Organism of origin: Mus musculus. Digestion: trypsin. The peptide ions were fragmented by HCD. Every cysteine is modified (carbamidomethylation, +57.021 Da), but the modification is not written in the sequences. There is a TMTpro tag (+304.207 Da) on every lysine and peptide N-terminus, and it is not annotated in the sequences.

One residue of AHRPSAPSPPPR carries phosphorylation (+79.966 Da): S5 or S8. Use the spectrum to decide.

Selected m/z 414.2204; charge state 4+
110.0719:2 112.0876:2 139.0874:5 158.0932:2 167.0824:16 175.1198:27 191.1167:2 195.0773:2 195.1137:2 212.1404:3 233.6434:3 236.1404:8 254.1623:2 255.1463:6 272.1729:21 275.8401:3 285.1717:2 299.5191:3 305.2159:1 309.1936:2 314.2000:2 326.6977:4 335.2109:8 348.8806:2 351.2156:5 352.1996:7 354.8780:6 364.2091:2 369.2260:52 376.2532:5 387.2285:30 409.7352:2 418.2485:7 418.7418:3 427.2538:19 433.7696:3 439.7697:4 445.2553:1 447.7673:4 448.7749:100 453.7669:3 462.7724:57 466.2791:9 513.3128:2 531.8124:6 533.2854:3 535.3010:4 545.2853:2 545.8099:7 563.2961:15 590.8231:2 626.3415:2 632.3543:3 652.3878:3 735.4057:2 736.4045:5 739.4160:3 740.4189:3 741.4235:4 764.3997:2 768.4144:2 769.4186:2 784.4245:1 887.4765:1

Answer: S8 (AHRPSAPS[+79.9663]PPPR). A modification at S8 accounts for b5+++ at 285.1717, b5++ at 427.2538 and b6++ at 462.7724, whereas one at S5 does not.

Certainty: probable
Labelled peaks: 110.07 immonium H | 112.09 immonium R-NH3 | 158.09 y1-NH3 | 175.12 y1 | 195.11 internal-PP | 233.64 y4++ | 254.16 y2-H2O | 255.15 y2-NH3 | 272.17 y2 | 285.17 b5+++ | 305.22 whole tag | 326.70 b3-NH3++ | 335.21 b3++ | 351.22 y3-H2O | 352.20 y3-NH3 | 369.23 y3 | 376.25 b1 | 418.25 b5-H2O++ | 418.74 b5-NH3++ | 427.25 b5++ | 453.77 b6-H2O++ | 462.77 b6++ | 466.28 y4 | 513.31 b2 | 535.30 y5-H3PO4 | 545.81 b8-H3PO4++ | 590.82 y11-H3PO4++ | 632.35 y6-H3PO4 | 652.39 b3-NH3 | 887.48 y9-H3PO4